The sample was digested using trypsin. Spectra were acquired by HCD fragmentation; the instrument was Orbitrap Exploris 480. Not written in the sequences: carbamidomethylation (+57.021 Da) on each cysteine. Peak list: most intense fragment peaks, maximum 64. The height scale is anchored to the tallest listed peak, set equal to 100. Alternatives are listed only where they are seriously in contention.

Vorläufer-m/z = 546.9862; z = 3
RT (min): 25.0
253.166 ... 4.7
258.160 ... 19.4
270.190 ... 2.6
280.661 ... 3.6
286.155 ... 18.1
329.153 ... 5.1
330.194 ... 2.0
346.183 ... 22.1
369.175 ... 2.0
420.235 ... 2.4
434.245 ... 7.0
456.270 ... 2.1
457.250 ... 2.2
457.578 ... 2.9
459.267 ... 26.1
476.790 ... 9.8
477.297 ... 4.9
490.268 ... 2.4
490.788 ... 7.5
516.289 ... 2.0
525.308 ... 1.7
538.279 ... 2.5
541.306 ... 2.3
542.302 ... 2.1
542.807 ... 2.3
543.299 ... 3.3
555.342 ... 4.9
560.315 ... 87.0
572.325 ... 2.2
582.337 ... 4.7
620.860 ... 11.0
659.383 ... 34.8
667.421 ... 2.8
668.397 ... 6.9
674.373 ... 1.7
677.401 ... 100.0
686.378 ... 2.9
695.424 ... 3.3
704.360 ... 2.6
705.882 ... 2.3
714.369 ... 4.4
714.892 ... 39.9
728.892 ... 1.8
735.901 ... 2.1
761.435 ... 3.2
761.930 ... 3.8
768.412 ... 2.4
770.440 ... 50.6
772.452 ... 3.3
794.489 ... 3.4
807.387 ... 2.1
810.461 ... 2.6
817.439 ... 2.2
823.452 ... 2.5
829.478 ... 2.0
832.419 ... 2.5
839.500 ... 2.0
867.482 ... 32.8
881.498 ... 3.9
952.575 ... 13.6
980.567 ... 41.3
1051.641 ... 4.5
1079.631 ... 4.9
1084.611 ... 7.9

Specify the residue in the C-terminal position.
Arginine, written R.

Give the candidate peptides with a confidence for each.
* VWIRPGTGLVTINGR (confidence 99%)

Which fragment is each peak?
m/z 258.16: a(2)
m/z 270.19: internal IR
m/z 280.66: y(5)^2+
m/z 286.16: b(2)
m/z 329.15: y(3)-NH3
m/z 330.19: y(6)^2+
m/z 346.18: y(3)
m/z 434.25: b(8)^2+
m/z 456.27: internal WIR
m/z 459.27: y(4)
m/z 490.79: b(9)^2+
m/z 541.31: prec-NH3^3+
m/z 542.30: y(5)-H2O
m/z 542.81: y(11)^2+
m/z 555.34: b(4)
m/z 560.32: y(5)
m/z 582.34: b(11)-NH3^2+
m/z 620.86: y(12)^2+
m/z 659.38: y(6)
m/z 668.40: y(13)-H2O^2+
m/z 677.40: y(13)^2+
m/z 761.44: y(14)-H2O^2+
m/z 761.93: y(14)-NH3^2+
m/z 770.44: y(14)^2+
m/z 810.46: b(7)
m/z 867.48: b(8)
m/z 952.58: a(9)
m/z 980.57: b(9)
m/z 1051.64: a(10)
m/z 1079.63: b(10)
m/z 1084.61: y(11)